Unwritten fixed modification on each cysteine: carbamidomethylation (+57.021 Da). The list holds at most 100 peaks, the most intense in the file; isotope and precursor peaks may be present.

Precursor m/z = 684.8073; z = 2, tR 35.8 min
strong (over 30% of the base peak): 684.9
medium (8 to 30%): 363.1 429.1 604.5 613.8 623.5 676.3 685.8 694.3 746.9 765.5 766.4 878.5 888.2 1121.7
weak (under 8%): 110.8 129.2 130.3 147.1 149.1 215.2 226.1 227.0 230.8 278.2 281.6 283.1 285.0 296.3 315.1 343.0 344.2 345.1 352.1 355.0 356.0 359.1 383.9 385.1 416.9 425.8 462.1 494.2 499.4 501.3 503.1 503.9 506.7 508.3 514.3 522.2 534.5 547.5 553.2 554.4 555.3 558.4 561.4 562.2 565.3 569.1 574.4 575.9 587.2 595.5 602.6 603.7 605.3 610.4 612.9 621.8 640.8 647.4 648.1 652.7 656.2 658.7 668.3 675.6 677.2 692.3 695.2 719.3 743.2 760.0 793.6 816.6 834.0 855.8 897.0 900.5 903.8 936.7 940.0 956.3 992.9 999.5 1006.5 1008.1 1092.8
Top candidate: CSDKLAAEMMGR [99%]
Mods: only the fixed ones; Elemental formula: C53H93N17O19S3; Calculated monoisotopic mass: 1367.5996 Da; Mass error: +0.3 ppm; From protein: DNA-directed RNA polymerase subunit beta' (rpoC, A9W8N9); Measured neutral mass: 1367.600 Da; Order not fixed by the main ion series: C1-S2, D3-K4, M9-R12
Marked peaks: 215.2 y2-NH3, 363.1 b3 or y3, 494.2 y4, 561.4 y10++, 604.5 b5, 623.5 y5, 676.3 precursor-H2O++, 694.3 y6, 695.2 y6 M+1, 765.5 y7, 766.4 y7 M+1, 878.5 y8, 1121.7 y10

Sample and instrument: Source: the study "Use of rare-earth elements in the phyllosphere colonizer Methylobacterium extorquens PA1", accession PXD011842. The sample was obtained from Methylorubrum extorquens PA1. Sample conditions: strain: PA1; material: bacterial cells. The proteins underwent trypsin digestion. Fragmentation: HCD; instrument: Orbitrap Fusion. The fragment scans are low resolution (about ±0.5 m/z).